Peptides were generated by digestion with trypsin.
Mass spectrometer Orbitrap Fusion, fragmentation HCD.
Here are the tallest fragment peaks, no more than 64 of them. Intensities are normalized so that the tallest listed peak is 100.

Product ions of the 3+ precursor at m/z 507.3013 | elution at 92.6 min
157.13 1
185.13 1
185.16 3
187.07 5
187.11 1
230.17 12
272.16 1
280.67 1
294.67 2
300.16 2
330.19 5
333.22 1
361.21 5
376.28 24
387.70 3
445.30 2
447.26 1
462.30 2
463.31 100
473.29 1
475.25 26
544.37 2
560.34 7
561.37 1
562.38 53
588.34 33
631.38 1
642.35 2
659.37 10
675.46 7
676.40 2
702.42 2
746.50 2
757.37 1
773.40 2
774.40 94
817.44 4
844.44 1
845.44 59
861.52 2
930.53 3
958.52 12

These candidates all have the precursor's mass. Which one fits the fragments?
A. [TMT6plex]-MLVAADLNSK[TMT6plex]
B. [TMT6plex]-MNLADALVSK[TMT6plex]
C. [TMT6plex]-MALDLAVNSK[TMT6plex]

[TMT6plex]-MNLADALVSK[TMT6plex], option B. Number of matched b and y ions: 3 for A, 13 for B and 3 for C.

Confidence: 0.99
Assigned peaks: int LA-CO 157.13, int LA 185.13, int AD 187.07, int VS 187.11, tag ion 230.17, int LAD 300.16, a1 333.22, b1 361.21, y1 376.28, y2-H2O 445.30, a2 447.26, y2 463.31, b2 475.25, y3-H2O 544.37, a3 560.34, y3 562.38, b3 588.34, a4 631.38, b4-NH3 642.35, b4 659.37, y4 675.46, y5 746.50, b5-NH3 757.37, b5 774.40, a6 817.44, b6 845.44, y6 861.52, a7 930.53, b7 958.52